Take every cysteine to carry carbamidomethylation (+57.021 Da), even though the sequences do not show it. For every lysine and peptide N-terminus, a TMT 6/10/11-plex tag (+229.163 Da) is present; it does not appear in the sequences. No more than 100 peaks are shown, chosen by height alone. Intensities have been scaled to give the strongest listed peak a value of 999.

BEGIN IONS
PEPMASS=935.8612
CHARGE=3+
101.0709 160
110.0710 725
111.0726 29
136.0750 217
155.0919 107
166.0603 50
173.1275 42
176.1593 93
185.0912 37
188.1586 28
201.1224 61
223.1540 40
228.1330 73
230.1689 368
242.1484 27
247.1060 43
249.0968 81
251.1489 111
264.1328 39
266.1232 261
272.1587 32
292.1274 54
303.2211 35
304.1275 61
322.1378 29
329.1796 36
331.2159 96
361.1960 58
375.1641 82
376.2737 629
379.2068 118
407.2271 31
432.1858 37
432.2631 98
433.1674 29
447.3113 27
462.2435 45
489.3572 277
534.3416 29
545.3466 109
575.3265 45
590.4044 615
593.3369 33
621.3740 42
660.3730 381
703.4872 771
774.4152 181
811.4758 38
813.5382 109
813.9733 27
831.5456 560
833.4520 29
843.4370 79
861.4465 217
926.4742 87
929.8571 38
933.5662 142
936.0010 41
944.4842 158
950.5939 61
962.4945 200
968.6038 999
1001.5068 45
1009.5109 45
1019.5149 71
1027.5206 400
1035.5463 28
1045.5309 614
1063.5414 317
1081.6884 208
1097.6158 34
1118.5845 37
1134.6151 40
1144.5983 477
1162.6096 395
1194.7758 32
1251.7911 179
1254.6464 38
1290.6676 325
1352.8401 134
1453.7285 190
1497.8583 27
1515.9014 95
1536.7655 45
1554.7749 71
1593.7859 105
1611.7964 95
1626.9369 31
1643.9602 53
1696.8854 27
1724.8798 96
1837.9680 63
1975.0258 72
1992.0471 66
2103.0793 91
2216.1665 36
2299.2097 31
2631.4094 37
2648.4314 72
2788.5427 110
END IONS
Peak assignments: 376.2737: y1 +K; 489.3572: y2 +I; 590.4044: y3 +T; 703.4872: y4 +L; 831.5456: y5 +Q; 968.6038: y6 +H; 1081.6884: y7 +I; 1194.7758: y8 +L; 1251.7911: y9 +G; 1352.8401: y10 +T; 1515.9014: y11 +Y; 1643.9602: y12 +Q; 331.2159: b1 +T; 432.2631: b2 +T; 545.3466: b3 +L; 660.3730: b4 +D; 774.4152: b5 +N; 861.4465: b6 +S; 962.4945: b7 +T; 1063.5414: b8 +T; 1162.6096: b9 +V; 1290.6676: b10 +Q; 1453.7285: b11 +Y; 1554.7749: b12 +T; 1611.7964: b13 +G; 1724.8798: b14 +L; 1837.9680: b15 +I; 1975.0258: b16 +H; 2103.0793: b17 +Q; 2216.1665: b18 +L; 813.5382: y5-H2O; 950.5939: y6-H2O; 1626.9369: y12-NH3; 813.9733: y12-NH3 2+; 843.4370: b6-H2O; 944.4842: b7-H2O; 1045.5309: b8-H2O; 1144.5983: b9-H2O; 1536.7655: b12-H2O; 1593.7859: b13-H2O; 2299.2097: b19-H2O; 303.2211: a1; 833.4520: a6; 1035.5463: a8; 1134.6151: a9; 1696.8854: a14; 929.8571: precursor-H2O 3+; 173.1275: internal-TV-CO; 201.1224: internal-TV; 223.1540: internal-IH-CO; 228.1330: internal-VQ; 242.1484: internal-QL; 251.1489: internal-IH; 264.1328: internal-QY-CO; 266.1232: internal-HQ; 272.1587: internal-TGL; 292.1274: internal-QY; 304.1275: internal-YTG-H2O; 322.1378: internal-YTG; 329.1796: internal-TVQ; 379.2068: internal-IHQ; 101.0709: Q immonium; 110.0710: H immonium; 136.0750: Y immonium; 230.1689: whole tag; 111.0726: H immonium 13C
Leading candidate: TTLDNSTTVQYTGLIHQLTIK, probability 0.99
Chemical formula: C119[13C]8H211N29[15N]2O39; Theoretical neutral mass: 2804.5690 Da; Explained intensity: 85%; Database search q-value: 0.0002; Protein's organism: Nematostella vectensis; Precursor neutral mass: 2804.562 Da

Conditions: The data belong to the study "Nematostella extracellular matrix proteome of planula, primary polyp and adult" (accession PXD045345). The sample was taken from Nematostella vectensis. The sample: material: decellularized mesoglea (extracellular matrix). Digestion of the proteins employed trypsin. Measured on Q Exactive.